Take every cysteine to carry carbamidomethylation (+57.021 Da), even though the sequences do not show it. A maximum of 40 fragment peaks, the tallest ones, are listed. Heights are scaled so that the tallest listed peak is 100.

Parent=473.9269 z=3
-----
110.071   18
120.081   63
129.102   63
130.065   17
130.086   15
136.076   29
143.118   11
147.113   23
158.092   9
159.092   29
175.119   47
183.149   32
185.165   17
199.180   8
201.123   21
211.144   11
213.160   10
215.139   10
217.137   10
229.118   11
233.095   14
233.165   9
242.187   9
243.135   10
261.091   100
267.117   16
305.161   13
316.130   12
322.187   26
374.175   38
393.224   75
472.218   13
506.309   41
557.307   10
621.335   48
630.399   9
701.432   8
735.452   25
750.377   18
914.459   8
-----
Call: IKWELEDLAFR (0.98)
PTMs: none; Monoisotopic mass: 1418.7558 Da; Precursor mass error: +2.2 ppm; Matched intensity: 48%; Bond coverage: 8 of 10; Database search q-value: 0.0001; Protein's organism: Dehalobacter restrictus; Measured neutral mass: 1418.759 Da; Order not shown by the fragments: I1-K2, W3-E4
Peak identities: 120.081 (immonium F) | 158.092 (y1-17) | 159.092 (immonium W) | 175.119 (y1) | 201.123 (int. DL-28) | 215.139 (int. EL-28) | 229.118 (int. DL) | 242.187 (b2) | 243.135 (int. EL) | 305.161 (y2-17) | 316.130 (int. WE) | 322.187 (y2) | 393.224 (y3) | 506.309 (y4) | 557.307 (b4) | 621.335 (y5) | 750.377 (y6) | 914.459 (b7)

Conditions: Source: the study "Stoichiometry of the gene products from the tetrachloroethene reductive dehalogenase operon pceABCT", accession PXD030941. Sample: Dehalobacter restrictus. The digestion used trypsin. Instrument: Orbitrap Exploris 480, HCD.